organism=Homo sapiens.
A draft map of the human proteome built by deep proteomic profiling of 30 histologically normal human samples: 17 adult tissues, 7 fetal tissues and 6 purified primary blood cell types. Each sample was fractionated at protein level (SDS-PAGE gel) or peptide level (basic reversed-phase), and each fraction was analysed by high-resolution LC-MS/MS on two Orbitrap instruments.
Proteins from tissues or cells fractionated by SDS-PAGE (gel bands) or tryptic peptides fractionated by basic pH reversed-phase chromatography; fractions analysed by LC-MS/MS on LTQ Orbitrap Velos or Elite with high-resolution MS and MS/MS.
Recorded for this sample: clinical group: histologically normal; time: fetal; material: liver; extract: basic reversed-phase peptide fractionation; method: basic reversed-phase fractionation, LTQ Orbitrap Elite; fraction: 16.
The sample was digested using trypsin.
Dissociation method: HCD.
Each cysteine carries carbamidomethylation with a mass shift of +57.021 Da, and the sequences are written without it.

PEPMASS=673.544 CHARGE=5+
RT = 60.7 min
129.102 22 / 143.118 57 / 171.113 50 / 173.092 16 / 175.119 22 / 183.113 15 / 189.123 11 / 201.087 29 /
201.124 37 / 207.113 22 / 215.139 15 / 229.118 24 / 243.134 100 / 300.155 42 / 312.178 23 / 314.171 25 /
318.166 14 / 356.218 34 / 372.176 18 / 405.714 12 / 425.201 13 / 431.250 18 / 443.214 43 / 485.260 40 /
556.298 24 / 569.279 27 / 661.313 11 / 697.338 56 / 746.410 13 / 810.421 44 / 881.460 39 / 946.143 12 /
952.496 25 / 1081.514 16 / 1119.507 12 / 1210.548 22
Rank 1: VAEVEGEQVDNKAKLEATLQEEAAIQQEHR isolated at M+1 (0.85); alternatively another sequence or form (0.15)
PTMs: none
Elemental formula: C141H232N42O53
Theoretical neutral mass: 3361.6750 Da
From protein: Mitochondrial proton/calcium exchanger protein (LETM1, O95202)
Protein positions: 452-481
Taxon: Homo sapiens
Measured neutral mass: 3362.684 Da (M+1 peak)
Stretches of unproven order: V1-A2, V4-E22, Q27-E28
Fragment annotation:
129.102 22 [?] / 143.118 57 [a2] / 171.113 50 [b2] / 173.092 16 [AT internal] / 175.119 22 [y1] / 183.113 15 [?] / 189.123 11 [?] / 201.087 29 [AE internal] /
201.124 37 [EV-28 internal] / 207.113 22 [?] / 215.139 15 [TL internal] / 229.118 24 [EV internal] / 243.134 100 [LE internal] / 300.155 42 [b3] / 312.178 23 [y2] / 314.171 25 [LEA internal] /
318.166 14 [?] / 356.218 34 [?] / 372.176 18 [?] / 405.714 12 [y6^2+] / 425.201 13 [?] / 431.250 18 [?] / 443.214 43 [?] / 485.260 40 [?] /
556.298 24 [?] / 569.279 27 [y4] / 661.313 11 [y11-17^2+] / 697.338 56 [y5] / 746.410 13 [?] / 810.421 44 [y6] / 881.460 39 [y7] / 946.143 12 [?] /
952.496 25 [y8] / 1081.514 16 [?] / 1119.507 12 [?] / 1210.548 22 [?]